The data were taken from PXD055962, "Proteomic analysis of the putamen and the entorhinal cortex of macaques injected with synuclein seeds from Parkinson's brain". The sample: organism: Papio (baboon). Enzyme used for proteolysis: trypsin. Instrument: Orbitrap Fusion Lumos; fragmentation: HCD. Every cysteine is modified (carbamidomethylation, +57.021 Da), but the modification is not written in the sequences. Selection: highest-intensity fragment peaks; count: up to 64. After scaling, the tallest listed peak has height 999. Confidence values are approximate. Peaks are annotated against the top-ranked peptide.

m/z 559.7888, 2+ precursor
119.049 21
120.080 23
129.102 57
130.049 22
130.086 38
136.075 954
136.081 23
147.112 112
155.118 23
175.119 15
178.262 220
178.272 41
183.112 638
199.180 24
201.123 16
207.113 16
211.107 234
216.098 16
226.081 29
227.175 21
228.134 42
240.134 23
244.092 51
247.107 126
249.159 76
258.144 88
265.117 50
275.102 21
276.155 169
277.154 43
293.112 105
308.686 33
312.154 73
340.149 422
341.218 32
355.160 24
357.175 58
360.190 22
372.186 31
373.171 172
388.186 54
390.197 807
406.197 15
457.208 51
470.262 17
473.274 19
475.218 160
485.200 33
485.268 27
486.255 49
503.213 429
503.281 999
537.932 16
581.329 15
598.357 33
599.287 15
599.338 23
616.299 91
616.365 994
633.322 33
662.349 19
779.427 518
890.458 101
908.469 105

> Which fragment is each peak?
y1 147.112 | y2 276.155 | y3 390.197 | y4 503.281 | y5 616.365 | y5^2+ 308.686 | y6 779.427 | y7 908.469 | b2 211.107 | b3 340.149 | b4 503.213 | b5 616.299 | y1-H2O 129.102 | y1-NH3 130.086 | y2-H2O 258.144 | y3-H2O 372.186 | y3-NH3 373.171 | y4-H2O 485.268 | y4-NH3 486.255 | y5-H2O 598.357 | y5-NH3 599.338 | y7-H2O 890.458 | b4-H2O 485.200 | a2 183.112 | a3 312.154 | a4 475.218 | internal LI-CO 199.180 | internal NE-CO 216.098 | internal NE-H2O 226.081 | internal LI 227.175 | internal IN 228.134 | internal NE 244.092 | internal YL-CO 249.159 | internal EY-CO 265.117 | internal EY-H2O 275.102 | internal YL 277.154 | internal EY 293.112 | internal LIN 341.218 | internal INE 357.175 | internal EYL-H2O 388.186 | internal EYL 406.197 | internal LINE 470.262 | immonium Y 136.075

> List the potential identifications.
(-17.03)-QVEYLINEK (firm, 99%)

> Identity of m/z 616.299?
The annotation at m/z 616.299 is b5, which stands for the first 5 residues (QVEYL), charge 1+.

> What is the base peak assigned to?
m/z 503.281 is labelled y4, which refers to the last 4 residues (INEK), charge 1+.

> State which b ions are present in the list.
b2, b3, b4 and b5.